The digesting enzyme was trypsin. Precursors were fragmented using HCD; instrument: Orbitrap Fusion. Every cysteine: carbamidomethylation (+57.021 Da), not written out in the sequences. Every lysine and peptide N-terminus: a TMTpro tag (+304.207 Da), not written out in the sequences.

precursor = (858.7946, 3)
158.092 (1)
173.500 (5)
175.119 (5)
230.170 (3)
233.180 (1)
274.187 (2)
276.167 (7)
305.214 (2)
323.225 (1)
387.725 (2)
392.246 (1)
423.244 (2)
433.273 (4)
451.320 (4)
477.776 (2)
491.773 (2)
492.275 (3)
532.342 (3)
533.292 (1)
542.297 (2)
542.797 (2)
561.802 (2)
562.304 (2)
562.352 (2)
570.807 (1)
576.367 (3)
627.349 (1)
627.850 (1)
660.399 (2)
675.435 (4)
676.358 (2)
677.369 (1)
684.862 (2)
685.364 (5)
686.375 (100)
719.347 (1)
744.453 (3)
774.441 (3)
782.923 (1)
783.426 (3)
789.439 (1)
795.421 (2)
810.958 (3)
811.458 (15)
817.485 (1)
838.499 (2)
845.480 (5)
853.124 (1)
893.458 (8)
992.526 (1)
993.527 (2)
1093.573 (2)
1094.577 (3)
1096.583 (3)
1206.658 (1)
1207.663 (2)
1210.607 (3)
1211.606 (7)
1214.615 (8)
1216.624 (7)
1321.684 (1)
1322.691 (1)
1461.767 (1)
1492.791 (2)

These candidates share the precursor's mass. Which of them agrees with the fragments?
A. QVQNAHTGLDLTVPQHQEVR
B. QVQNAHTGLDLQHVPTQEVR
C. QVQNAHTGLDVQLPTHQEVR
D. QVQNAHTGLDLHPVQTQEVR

It is A, QVQNAHTGLDLTVPQHQEVR. Matching b and y ions: 17 for A, 15 for B, 14 for C and 15 for D.

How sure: 99%
Ions assigned: y1-NH3 158.092, y1 175.119, y2 274.187, intact tag 305.214, b1 433.273, b6++ 491.773, b2 532.342, b7-H2O++ 533.292, b7++ 542.297, b7++ iso1 542.797, b8-H2O++ 561.802, b8-H2O++ iso1 562.304, b8++ 570.807, b9++ 627.349, b9++ iso1 627.850, b3 660.399, b10++ 684.862, int PQHQEV 719.347, b4 774.441, b12-H2O++ 782.923, b12-H2O++ iso1 783.426, a5 817.485, b5 845.480, prec-NH3+++ 853.124, y7 893.458, y8 992.526, y9 1093.573, y10 1206.658, y11 1321.684, y11 iso1 1322.691